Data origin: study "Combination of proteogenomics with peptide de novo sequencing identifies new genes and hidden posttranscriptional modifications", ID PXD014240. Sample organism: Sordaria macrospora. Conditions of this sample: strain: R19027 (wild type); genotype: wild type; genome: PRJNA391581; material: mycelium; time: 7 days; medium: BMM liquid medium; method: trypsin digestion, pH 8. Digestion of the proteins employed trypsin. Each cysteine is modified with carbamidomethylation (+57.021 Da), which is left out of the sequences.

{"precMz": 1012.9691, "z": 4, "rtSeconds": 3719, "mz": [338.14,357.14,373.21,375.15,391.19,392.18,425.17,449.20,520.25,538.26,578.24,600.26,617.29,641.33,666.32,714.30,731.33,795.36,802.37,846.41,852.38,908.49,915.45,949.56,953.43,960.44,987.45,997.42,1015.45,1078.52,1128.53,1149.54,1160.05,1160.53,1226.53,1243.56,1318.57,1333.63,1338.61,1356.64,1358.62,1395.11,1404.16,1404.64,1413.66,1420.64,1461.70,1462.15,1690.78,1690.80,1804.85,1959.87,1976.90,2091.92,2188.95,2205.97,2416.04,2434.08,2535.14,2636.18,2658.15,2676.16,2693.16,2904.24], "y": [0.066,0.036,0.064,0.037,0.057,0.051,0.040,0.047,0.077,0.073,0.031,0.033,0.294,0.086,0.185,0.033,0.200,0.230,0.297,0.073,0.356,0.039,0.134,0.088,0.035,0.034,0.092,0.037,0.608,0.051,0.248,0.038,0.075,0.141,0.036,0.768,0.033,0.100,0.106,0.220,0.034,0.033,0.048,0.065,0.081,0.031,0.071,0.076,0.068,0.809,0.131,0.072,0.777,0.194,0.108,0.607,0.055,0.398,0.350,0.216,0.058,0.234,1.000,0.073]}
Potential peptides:
1. AHESLQEGYLDIGTTDINDGN(+0.98)NNRSPSAYLANPESER [toss-up]
2. AHESLQEGYLDIGTTDINDGNNN(+0.98)RSPSAYLANPESER [toss-up]
3. AHESLQEGYLDIGTTDINDGNN(+0.98)NRSPSAYLANPESER [long shot]
The peaks do not settle the modification site.
Observed mass: 4047.847 Da
Fragment matches (first sequence): b3 = 338.14 | internal-IGTT = 373.21 | internal-GTTD = 375.15 | y3 = 391.19 | internal-YLD = 392.18 | b4 = 425.17 | internal-GYLD = 449.20 | b5-H2O = 520.25 | b5 = 538.26 | y5-NH3 = 600.26 | y5 = 617.29 | b6 = 666.32 | y6-NH3 = 714.30 | y6 = 731.33 | b7 = 795.36 | y7 = 802.37 | b8 = 852.38 | y8 = 915.45 | y17²⁺ = 960.44 | a9 = 987.45 | b9-H2O = 997.42 | b9 = 1015.45 | y9 = 1078.52 | b10 = 1128.53 | y10 = 1149.54 | y21²⁺ = 1160.05 | b11-NH3 = 1226.53 | b11 = 1243.56 | y12 = 1333.63 | b12-H2O = 1338.61 | b12 = 1356.64 | b25²⁺ = 1358.62 | b13 = 1413.66 | y15 = 1690.80 | y16 = 1804.85 | y18-NH3 = 1959.87 | y18 = 1976.90 | y19 = 2091.92 | y20-NH3 = 2188.95 | y20 = 2205.97 | y22 = 2434.08 | y23 = 2535.14 | y24 = 2636.18 | y25-NH3 = 2676.16